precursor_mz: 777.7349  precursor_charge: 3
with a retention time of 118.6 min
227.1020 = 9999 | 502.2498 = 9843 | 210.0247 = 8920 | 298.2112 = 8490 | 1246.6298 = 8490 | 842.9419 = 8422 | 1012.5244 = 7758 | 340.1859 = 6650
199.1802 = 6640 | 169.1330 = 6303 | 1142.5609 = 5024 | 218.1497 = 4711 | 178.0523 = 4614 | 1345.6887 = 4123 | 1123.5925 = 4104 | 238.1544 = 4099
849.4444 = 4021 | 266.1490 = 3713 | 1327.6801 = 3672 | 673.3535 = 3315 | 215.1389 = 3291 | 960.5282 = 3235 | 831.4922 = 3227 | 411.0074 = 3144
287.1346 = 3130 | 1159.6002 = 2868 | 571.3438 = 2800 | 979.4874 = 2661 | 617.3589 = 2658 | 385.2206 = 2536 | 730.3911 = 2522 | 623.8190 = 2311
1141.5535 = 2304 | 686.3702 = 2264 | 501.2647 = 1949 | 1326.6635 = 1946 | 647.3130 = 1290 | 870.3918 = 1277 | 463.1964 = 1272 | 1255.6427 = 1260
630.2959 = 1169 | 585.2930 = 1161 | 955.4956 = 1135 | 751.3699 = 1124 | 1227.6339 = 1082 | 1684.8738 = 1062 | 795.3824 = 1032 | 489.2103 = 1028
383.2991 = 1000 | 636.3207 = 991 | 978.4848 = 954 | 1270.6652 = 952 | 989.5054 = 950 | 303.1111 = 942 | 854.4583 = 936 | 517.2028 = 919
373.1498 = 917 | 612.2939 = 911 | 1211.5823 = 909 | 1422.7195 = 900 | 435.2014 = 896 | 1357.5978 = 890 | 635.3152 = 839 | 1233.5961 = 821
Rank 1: SGQFNLPEIVSFGTWH(cam)VVTR [doubtful]
Precursor neutral mass: 2330.183 Da
Fragment matches: 1246.63 y(10)+, 842.94 y(14)++, 1012.52 y(8)+, 340.19 int. LPE, 1142.56 y(9)-NH3+, 1345.69 y(11)+, 1327.68 y(11)-H2O+, 673.35 y(11)++, 1159.60 y(9)+, 623.82 y(10)++, 647.31 b(6)+, 1684.87 y(14)+, 854.46 y(6)+, 517.20 b(5)-NH3+

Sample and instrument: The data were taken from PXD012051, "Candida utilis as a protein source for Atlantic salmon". Source organism: Salmo salar. Sample details: material: blood plasma. enzyme=trypsin. Mass spectrometer: Q Exactive.